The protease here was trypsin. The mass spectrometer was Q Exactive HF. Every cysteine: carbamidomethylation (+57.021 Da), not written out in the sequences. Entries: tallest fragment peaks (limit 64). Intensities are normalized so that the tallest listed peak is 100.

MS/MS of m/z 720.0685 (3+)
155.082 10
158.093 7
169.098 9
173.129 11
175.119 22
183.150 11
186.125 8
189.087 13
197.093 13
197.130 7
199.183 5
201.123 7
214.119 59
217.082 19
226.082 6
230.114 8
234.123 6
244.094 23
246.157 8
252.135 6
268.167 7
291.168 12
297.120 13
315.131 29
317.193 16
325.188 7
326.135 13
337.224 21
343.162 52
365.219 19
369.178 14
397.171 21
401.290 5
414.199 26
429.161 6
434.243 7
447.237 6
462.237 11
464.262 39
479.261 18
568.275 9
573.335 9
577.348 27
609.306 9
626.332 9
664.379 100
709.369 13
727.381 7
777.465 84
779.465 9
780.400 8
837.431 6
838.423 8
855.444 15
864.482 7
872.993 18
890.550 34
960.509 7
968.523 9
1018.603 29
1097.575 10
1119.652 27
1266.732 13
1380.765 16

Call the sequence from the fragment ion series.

The precursor ion (m/z 720.0685, charge 3+) has a neutral mass of 2157.184 Da.

The y ions, taken from the C-terminus, build up from water plus a proton (19.018):
y1 175.119: +156.101 = R
y2 246.157: +71.038 = A
y3 317.193: +71.036 = A
y4 464.262: +147.069 = F
y5 577.348: +113.086 = L/I
y6 664.379: +87.031 = S
y7 777.465: +113.086 = L/I
y8 890.550: +113.085 = L/I
y9 1018.603: +128.053 = Q
y10 1119.652: +101.049 = T
y11 1266.732: +147.080 = F
y12 1380.765: +114.033 = N
Last y -> MH+ (whole peptide): 777.43 = a stretch that the mass alone does not identify

b ions in order from the N-terminus, measured from a proton (1.007):
b2 214.119: +213.112 = possibly G + R, or N + V
b3 343.162: +129.043 = E
b4 414.199: +71.037 = A
b6 568.275: +154.076 = possibly G + P

Joining the ladders at b 568.275 and y 1380.765: 210.16 = a stretch that the mass alone does not identify

These singly charged ions give only part of the sequence: (213.112 Da)EA(154.076 Da)(210.16 Da)NFTQLLSLFAAR. Each L may be isoleucine.

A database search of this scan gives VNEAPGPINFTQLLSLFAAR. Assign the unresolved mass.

The gap of 213.112 is VN, calculated 213.111.
The gap of 154.076 is PG, calculated 154.074.
The gap of 210.16 is PI, calculated 210.137.
Total: 2157.158 Da calculated, 2157.184 Da from the precursor.

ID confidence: 0.99
Marked peaks:
int. PG	155.082
y1-NH3	158.093
int. AP	169.098
int. LS-CO	173.129
y1	175.119
a2	186.125
b2-NH3	197.093
int. LS	201.123
b2	214.119
int. NE-H2O	226.082
int. TQ	230.114
int. NE	244.094
y2	246.157
int. PGP	252.135
int. GPI	268.167
int. NEA-H2O	297.120
int. NEA	315.131
y3	317.193
int. PIN	325.188
b3-NH3	326.135
b3	343.162
int. PGPI	365.219
b4-NH3	397.171
b4	414.199
y4-NH3	447.237
y4	464.262
int. PGPIN	479.261
b6	568.275
y5	577.348
int. PGPINF	626.332
y6	664.379
y7	777.465
y16-NH3^2	864.482
y16^2	872.993
y8	890.550
y9	1018.603
y10	1119.652
y11	1266.732
y12	1380.765